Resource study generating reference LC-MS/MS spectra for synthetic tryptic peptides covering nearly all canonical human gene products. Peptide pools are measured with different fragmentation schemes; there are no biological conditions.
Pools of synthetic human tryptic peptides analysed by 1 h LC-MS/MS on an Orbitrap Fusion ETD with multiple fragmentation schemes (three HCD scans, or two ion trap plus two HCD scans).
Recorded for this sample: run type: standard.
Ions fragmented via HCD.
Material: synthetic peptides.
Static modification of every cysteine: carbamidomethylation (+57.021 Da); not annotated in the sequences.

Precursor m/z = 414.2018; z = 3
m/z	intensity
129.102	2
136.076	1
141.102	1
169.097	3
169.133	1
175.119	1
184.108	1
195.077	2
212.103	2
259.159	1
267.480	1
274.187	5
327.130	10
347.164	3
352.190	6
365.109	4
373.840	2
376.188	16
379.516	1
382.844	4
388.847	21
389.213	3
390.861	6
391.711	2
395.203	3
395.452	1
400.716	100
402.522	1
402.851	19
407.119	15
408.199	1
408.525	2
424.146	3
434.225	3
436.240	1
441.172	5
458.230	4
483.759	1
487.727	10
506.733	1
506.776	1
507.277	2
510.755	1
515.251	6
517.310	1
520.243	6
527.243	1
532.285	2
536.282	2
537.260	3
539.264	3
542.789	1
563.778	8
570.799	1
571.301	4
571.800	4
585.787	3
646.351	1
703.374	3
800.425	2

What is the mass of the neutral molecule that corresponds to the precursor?
1239.584 Da, the result of (m/z minus 1.00728) times 3.

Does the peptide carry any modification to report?
Modifications to report: none.

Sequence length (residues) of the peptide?
Length: 11 residues.

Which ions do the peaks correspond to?
175.119 (y1+ +R), 274.187 (y2+ +V), 389.213 (y3+ +D), 517.310 (y4+ +K), 259.159 (y4++), 646.351 (y5+ +E), 703.374 (y6+ +G), 352.190 (y6++), 800.425 (y7+ +P), 400.716 (y7++), 458.230 (y8++ +D), 515.251 (y9++ +N), 563.778 (y10++ +P), 376.188 (y10+++), 212.103 (b2+ +NP), 441.172 (b4+ +ND), 391.711 (y7-H2O++), 506.733 (y9-NH3++), 195.077 (b2-NH3+), 424.146 (b4-NH3+), 184.108 (a2+), 408.199 (p-H2O+++), 408.525 (p-NH3+++), 327.130 (int. PND), 527.243 (int. PGEKD)

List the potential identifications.
NPNDPGEKDVR
Assignment confidence: 99%